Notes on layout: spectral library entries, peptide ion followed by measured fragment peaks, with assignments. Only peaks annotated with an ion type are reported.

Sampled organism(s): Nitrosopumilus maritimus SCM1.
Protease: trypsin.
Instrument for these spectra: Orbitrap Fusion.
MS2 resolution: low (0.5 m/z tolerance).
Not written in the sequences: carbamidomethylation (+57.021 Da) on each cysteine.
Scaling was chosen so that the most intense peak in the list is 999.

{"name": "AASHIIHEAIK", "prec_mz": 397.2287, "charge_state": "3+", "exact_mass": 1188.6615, "peak_list": [[110.14,678,"imm. H"],[115.12,617,"a2"],[129.15,999,"y1-H2O"],[143.11,391,"b2"],[147.15,853,"y1"],[243.20,210,"y2-NH3"],[260.22,322,"y2"],[299.23,183,"y5++"],[331.27,219,"y3"],[430.28,370,"b8++"],[460.32,322,"y4"],[597.40,281,"y5"],[710.47,391,"y6"],[823.52,283,"y7"],[824.54,187,"y7 M+1"]]}
ID confidence: 99%

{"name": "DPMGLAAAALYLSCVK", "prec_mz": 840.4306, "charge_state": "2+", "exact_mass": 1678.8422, "peak_list": [[185.12,121,"a2"],[213.14,115,"b2"],[326.21,131,"b3-H2O"],[344.16,120,"b3"],[383.16,83,"b4-H2O"],[401.20,528,"b4"],[406.28,135,"y3"],[486.27,204,"a5"],[493.26,245,"y4"],[514.26,429,"b5"],[515.26,124,"b5 M+1"],[585.34,408,"b6"],[586.30,85,"b6 M+1"],[606.36,167,"y5"],[639.34,79,"b7-NH3"],[656.41,232,"b7"],[727.38,180,"b8"],[728.49,84,"b8 M+1"],[769.41,219,"y6"],[798.36,90,"b9"],[882.57,244,"y7"],[883.49,105,"y7 M+1"],[911.51,148,"b10"],[953.54,449,"y8"],[954.50,150,"y8 M+1"],[1024.61,609,"y9"],[1025.57,212,"y9 M+1"],[1095.66,680,"y10"],[1096.66,267,"y10 M+1"],[1166.69,999,"y11"],[1167.64,335,"y11 M+1"],[1279.77,175,"y12"],[1280.72,130,"y12 M+1"],[1336.80,406,"y13"],[1337.76,242,"y13 M+1"]]}
ID confidence: 99%

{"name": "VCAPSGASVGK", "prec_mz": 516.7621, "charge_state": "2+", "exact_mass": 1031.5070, "peak_list": [[129.16,106,"y1-H2O"],[147.18,33,"y1"],[186.17,31,"y2-H2O"],[204.18,149,"y2"],[232.18,229,"a2"],[243.17,150,"b2-NH3"],[260.21,504,"b2"],[313.22,57,"b3-H2O"],[331.23,142,"b3"],[351.78,169,"y8++"],[387.31,21,"y9++"],[390.34,62,"y4"],[400.30,33,"a4"],[467.35,48,"y10++"],[544.39,21,"a6"],[605.43,105,"y7"],[606.40,24,"y7 M+1"],[684.42,35,"y8-H2O"],[702.49,999,"y8"],[703.45,398,"y8 M+1"],[755.50,36,"y9-H2O"],[773.52,725,"y9"],[774.44,303,"y9 M+1"],[933.51,94,"y10"],[934.50,53,"y10 M+1"]]}
ID confidence: 99%

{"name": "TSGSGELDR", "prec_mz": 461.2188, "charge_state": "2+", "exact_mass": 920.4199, "peak_list": [[175.13,160,"y1"],[189.07,104,"b2"],[403.22,246,"y3"],[532.22,60,"y4"],[589.36,84,"y5"],[733.37,999,"y7"],[734.35,324,"y7 M+1"],[820.33,220,"y8"]]}
ID confidence: 99%

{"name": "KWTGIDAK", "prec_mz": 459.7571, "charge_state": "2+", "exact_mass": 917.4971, "peak_list": [[101.17,104,"a1"],[129.15,999,"y1-H2O"],[147.15,401,"y1"],[159.10,173,"imm. W"],[218.20,734,"y2"],[298.21,210,"b2-NH3"],[315.24,81,"b2"],[333.21,121,"y3"],[450.79,65,"precursor-H2O++"],[503.28,164,"y5"],[604.37,581,"y6"],[605.37,185,"y6 M+1"],[684.37,75,"b6-NH3"],[701.47,230,"b6"],[702.41,99,"b6 M+1"],[773.42,66,"y7-NH3"],[790.48,455,"y7"],[791.46,246,"y7 M+1"]]}
ID confidence: 99%